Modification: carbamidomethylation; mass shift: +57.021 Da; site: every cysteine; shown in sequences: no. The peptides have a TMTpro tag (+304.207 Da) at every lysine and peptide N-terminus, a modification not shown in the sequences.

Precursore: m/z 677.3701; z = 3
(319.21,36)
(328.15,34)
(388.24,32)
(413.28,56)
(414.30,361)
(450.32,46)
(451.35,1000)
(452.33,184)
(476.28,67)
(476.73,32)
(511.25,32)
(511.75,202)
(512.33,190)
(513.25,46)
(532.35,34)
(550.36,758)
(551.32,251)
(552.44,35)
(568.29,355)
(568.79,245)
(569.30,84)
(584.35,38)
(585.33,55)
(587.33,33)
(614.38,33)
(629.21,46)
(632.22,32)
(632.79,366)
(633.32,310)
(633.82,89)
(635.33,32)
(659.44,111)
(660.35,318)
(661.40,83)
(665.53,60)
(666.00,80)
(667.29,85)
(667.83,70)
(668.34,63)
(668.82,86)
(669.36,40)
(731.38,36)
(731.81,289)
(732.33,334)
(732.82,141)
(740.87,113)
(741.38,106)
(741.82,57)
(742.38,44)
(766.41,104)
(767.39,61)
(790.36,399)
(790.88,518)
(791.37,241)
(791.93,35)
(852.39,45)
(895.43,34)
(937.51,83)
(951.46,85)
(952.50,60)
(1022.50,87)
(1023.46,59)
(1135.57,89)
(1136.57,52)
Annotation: y1+ at 451.35 | y2+ at 550.36 | y4+ at 766.41 | y5+ at 895.43 | b5+ at 852.39 | b6+ at 951.46 | b6++ at 476.28 | b7+ at 1022.50 | b7++ at 511.75 | b8+ at 1135.57 | b8++ at 568.29 | b9++ at 632.79 | b11++ at 740.87 | b12++ at 790.88 | y2-H2O+ at 532.35 | b10-H2O++ at 667.29 | b11-H2O++ at 731.81 | y2+ 13C at 551.32 | y4+ 13C at 767.39 | b6+ 13C at 952.50 | b7+ 13C at 1023.46 | b8+ 13C at 1136.57
Top candidate: M[Oxidation]ADDVVAIESEVK
Assignment confidence: confident
Modified residues: oxidation on M1
Explained intensity: 51%
Bonds covered: 7 of 12
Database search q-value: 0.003
Neutral mass: 2029.088 Da
Order not shown by the fragments: M1-V5, S10-E11

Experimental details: Species: Homo sapiens. Proteins were cut into peptides with trypsin. The spectra were recorded with CID fragmentation. Fragments were measured at unit resolution, so match them within 0.5 m/z.